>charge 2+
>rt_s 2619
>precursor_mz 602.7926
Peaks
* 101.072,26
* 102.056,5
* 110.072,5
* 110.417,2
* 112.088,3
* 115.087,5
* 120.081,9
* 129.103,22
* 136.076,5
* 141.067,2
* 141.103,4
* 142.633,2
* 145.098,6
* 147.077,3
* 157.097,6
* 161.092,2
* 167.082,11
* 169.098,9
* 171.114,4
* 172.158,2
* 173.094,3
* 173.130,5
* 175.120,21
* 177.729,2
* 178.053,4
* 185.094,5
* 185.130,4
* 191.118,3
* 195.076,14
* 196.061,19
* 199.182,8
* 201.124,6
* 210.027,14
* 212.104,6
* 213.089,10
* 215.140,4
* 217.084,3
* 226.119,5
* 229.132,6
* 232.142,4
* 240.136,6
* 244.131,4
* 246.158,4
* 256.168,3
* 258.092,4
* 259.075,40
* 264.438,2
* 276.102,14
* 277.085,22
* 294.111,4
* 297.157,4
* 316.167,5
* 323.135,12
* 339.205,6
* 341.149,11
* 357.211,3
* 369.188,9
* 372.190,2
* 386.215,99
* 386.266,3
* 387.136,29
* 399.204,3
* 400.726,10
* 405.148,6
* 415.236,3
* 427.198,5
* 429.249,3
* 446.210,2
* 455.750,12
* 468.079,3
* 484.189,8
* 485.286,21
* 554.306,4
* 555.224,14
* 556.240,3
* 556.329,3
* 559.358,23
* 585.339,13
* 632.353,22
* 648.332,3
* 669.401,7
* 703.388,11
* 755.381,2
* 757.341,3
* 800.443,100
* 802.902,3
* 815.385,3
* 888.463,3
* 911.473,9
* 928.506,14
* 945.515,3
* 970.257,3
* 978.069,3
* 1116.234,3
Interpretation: EM[+15.9949]QPAFVPGGR [0.99]
Mods: oxidation on M2; Precursor error: +0.0 ppm; Intensity explained: 62%; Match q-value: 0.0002; Neutral mass: 1203.571 Da; Order taken from the database: E1-M2, P8-G9
Ion assignments: {"y_1": 175.120, "y_2": 232.142, "y_4": 386.215, "y_5": 485.286, "y_6": 632.353, "y_7": 703.388, "y_8": 800.443, "y_8++": 400.726, "y_9": 928.506, "b_2": 277.085, "b_3": 405.148, "y_4-NH3": 369.188, "y_9-NH3": 911.473, "b_2-CH4SO": 213.089, "b_2-H2O": 259.075, "b_3-CH4SO": 341.149, "b_3-H2O": 387.136, "b_4-H2O": 484.189, "b_5-H2O": 555.224, "a_1": 102.056, "internal-PA-CO": 141.103, "internal-PA": 169.098, "internal-PGG": 212.104, "internal-QP": 226.119, "internal-M[+15.9949]Q": 276.102, "internal-QPA": 297.157, "internal-PAF": 316.167, "internal-PAFV": 415.236, "Q immonium": 101.072, "R-NH3 immonium": 112.088, "F immonium": 120.081}

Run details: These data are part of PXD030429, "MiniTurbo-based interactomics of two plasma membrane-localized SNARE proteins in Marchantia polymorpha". The sample comes from Marchantia polymorpha. Proteolysis was carried out with trypsin. Setup: Q Exactive, HCD.